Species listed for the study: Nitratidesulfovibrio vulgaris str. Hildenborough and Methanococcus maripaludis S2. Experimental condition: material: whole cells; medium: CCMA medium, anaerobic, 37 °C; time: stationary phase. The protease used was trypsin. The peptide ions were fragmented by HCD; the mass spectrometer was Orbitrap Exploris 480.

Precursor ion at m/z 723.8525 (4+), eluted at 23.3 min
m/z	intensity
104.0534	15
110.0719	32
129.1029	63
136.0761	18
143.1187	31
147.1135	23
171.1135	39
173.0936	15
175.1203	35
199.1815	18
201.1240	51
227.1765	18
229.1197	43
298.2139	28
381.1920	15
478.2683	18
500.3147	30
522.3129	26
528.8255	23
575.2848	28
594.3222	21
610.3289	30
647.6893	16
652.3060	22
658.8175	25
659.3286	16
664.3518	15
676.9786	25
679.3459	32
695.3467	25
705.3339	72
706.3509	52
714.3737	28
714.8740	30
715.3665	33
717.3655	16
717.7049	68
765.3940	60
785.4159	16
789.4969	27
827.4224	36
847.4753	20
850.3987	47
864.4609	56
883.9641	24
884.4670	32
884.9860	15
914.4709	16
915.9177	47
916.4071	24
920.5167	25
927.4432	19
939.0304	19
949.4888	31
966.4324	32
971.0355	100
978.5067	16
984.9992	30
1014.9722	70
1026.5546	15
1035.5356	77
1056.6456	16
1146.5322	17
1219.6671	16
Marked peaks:
m/z 104.0534: M immonium
m/z 110.0719: H immonium
m/z 136.0761: Y immonium
m/z 175.1203: y1
m/z 652.3060: b7
m/z 658.8175: y12++
m/z 676.9786: y18+++
m/z 765.3940: b8
m/z 785.4159: y7
m/z 850.3987: y15++
m/z 864.4609: b9
m/z 914.4709: y8
m/z 915.9177: y16++
m/z 966.4324: y17++
m/z 1014.9722: y18++
Assignment: ADGVHTALVPTMGYYHAGHESLMAHAR
Est. probability: 90%
Other possibilities: none in contention
Modifications: none; Molecular formula: C126H190N38O37S2; Monoisotopic mass: 2891.3596 Da; Matched intensity: 26%; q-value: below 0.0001; Neutral mass: 2891.381 Da; Order not shown by the fragments: A1-A7, G13-Y15, H16-H19, S21-A26